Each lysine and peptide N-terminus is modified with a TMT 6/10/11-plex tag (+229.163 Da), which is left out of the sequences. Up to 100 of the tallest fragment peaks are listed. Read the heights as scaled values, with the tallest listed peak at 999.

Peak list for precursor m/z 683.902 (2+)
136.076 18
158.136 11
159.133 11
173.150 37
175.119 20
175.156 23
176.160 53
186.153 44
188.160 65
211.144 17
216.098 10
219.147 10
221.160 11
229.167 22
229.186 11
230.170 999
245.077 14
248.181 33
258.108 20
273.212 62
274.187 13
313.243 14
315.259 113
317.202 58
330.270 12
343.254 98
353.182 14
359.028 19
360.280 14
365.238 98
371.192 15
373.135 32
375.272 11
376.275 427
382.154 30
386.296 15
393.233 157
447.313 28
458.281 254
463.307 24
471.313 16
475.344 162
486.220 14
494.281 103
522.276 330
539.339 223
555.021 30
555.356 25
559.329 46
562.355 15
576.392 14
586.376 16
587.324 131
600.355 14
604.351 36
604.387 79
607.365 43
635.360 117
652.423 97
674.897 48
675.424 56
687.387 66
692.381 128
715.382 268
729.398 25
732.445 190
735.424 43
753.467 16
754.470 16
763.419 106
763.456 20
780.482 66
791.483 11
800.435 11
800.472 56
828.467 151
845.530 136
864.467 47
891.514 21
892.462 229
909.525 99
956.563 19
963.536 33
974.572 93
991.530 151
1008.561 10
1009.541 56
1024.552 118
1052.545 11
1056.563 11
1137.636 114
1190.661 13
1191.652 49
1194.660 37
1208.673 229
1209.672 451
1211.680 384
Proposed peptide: YELGAEVK [almost certain, 99%]
Molecular formula: C57[13C]8H105N11[15N]2O18
Calculated mass: 1365.7910 Da
Matched intensity: 48%
Cleavages seen: 7 of 7
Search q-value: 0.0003
From protein: Transmembrane protein 43 homolog (Tmem43, Q9VSB9)
Position in protein: 172-179
Species: Drosophila melanogaster
Precursor neutral mass: 1365.789 Da
Labelled peaks: immonium Y (136.076), intact tag (230.170), internal GAE (258.108), a1 (365.238), internal ELGA (371.192), y1 (376.275), b1 (393.233), y2 (475.344), a2 (494.281), b2 (522.276), y3-H2O (586.376), y3 (604.387), a3 (607.365), b3 (635.360), prec-H2O^2+ (674.897), y4 (675.424), b4 (692.381), y5 (732.445), a5 (735.424), b5 (763.419), y6 (845.530), a6 (864.467), b6 (892.462), y7-H2O (956.563), a7 (963.536), y7 (974.572), b7 (991.530)

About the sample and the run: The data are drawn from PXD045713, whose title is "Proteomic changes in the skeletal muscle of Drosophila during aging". Species: Drosophila melanogaster. Conditions of this sample: run type: fraction series; strain: w1118; material: thorax (skeletal muscle), male; mixed conditions: age 1 week and 8 weeks; fraction: 13. Digestion protease: trypsin. Fragmentation by HCD; spectra measured on Orbitrap Fusion.